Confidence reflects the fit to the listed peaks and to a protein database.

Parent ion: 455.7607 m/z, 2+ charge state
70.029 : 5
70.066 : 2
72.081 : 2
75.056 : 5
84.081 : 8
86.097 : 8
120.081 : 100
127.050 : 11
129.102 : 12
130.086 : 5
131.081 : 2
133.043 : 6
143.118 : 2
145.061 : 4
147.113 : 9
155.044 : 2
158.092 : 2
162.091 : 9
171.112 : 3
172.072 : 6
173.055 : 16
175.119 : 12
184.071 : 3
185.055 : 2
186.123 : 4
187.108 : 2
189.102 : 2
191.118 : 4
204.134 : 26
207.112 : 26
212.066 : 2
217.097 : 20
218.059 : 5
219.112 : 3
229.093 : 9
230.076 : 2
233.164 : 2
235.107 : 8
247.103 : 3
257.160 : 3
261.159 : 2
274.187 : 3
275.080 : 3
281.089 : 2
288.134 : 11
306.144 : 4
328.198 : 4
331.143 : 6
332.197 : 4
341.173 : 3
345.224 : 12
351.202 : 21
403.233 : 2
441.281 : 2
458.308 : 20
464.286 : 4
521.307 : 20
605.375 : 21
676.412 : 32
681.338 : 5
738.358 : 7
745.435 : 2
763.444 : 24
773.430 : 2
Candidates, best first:
1. FSAFLAVR 99%
PTMs: none
Precursor error: -0.4 ppm
Matched intensity: 59%
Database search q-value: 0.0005
Order taken from the database: none
Matched peaks:
- imm V, 72.081
- imm L/I, 86.097
- imm F, 120.081
- int(AV-28), 143.118
- y1-17, 158.092
- int(AV), 171.112
- y1, 175.119
- int(AF-28), 191.118
- a2, 207.112
- b2-18, 217.097
- int(AF), 219.112
- int(FL-28), 233.164
- b2, 235.107
- y2-17, 257.160
- int(FL), 261.159
- y2, 274.187
- b3-18, 288.134
- b3, 306.144
- y3-17, 328.198
- int(AFL), 332.197
- y3, 345.224
- int(AFLA), 403.233
- y4-17, 441.281
- y4, 458.308
- y5, 605.375
- y6, 676.412
- y7-18, 745.435
- y7, 763.444

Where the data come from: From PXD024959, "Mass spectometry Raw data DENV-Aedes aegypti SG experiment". Species in the dataset: Aedes aegypti and Dengue virus. Protein cleavage by trypsin.